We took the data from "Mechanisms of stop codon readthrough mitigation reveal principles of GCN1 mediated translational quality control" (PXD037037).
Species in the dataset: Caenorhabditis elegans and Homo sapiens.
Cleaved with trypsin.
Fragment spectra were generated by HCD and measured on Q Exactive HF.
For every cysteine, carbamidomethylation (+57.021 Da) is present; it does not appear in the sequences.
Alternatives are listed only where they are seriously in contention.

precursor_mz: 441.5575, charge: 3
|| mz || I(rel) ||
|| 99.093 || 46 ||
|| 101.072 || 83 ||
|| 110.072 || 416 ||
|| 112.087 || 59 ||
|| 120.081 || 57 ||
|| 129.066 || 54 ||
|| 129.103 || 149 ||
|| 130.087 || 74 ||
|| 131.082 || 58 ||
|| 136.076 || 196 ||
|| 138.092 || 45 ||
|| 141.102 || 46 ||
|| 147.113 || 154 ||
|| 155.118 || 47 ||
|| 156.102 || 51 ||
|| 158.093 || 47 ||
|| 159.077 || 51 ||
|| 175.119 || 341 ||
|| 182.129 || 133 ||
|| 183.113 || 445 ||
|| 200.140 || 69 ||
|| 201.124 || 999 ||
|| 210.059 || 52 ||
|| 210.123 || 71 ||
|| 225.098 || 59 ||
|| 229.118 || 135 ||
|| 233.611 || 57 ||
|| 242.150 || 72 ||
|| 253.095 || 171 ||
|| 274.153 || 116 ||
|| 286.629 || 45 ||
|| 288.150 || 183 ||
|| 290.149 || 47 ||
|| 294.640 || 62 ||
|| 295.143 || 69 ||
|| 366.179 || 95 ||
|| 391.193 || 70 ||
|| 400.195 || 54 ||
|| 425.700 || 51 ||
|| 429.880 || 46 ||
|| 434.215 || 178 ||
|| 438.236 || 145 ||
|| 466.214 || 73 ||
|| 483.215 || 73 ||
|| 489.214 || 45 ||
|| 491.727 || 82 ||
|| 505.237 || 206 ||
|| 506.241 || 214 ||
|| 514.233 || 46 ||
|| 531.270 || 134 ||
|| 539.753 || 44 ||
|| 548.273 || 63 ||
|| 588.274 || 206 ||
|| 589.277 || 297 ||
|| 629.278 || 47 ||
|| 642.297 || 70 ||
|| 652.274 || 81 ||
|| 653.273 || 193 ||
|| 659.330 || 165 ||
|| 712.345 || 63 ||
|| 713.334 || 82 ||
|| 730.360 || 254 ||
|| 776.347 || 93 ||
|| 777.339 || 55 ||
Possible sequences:
- QVIDHAQNNQR [confident, 99%]
Elemental formula: C53H87N21O19
Error: +1.5 ppm
Intensity explained: 39%
Cleavages seen: 7 of 10
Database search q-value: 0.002
From protein: Proteobacterial sortase system OmpA family protein (CELE_F41B4.3, Q966J4)
Ions assigned:
m/z 175.119: y1+
m/z 531.270: y4+
m/z 659.330: y5+
m/z 730.360: y6+
m/z 434.215: y7++
m/z 491.727: y8++
m/z 548.273: y9++
m/z 158.093: y1-NH3+
m/z 400.195: y3-NH3+
m/z 514.233: y4-NH3+
m/z 642.297: y5-NH3+
m/z 713.334: y6-NH3+
m/z 425.700: y7-NH3++
m/z 483.215: y8-NH3++
m/z 539.753: y9-NH3++
m/z 589.277: y10-NH3++
m/z 210.123: b2-H2O+
m/z 438.236: b4-H2O+
m/z 288.150: b5-H2O++
m/z 101.072: a1+
m/z 200.140: a2+
m/z 366.179: internal IDH
m/z 110.072: immonium H
m/z 112.087: immonium R-NH3